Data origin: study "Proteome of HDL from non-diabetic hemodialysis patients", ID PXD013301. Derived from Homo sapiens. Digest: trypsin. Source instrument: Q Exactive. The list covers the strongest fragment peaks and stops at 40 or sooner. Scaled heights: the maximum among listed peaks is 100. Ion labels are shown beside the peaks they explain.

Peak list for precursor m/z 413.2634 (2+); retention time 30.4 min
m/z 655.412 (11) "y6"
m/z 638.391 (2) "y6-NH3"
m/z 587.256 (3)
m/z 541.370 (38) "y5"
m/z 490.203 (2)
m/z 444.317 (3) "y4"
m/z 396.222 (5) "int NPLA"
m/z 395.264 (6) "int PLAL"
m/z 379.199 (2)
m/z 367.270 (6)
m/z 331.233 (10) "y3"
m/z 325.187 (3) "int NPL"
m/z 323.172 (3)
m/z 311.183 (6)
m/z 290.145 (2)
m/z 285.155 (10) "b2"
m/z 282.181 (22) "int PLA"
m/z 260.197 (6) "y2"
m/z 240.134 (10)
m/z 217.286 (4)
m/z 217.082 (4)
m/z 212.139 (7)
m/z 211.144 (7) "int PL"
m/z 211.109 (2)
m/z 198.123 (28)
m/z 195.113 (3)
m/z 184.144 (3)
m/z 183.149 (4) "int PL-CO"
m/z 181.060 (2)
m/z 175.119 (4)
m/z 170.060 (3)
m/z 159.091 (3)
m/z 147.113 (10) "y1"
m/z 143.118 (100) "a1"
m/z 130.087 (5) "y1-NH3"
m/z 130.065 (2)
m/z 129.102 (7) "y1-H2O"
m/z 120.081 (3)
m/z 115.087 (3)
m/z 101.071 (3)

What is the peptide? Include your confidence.
(cam)-INPLALK - 0.90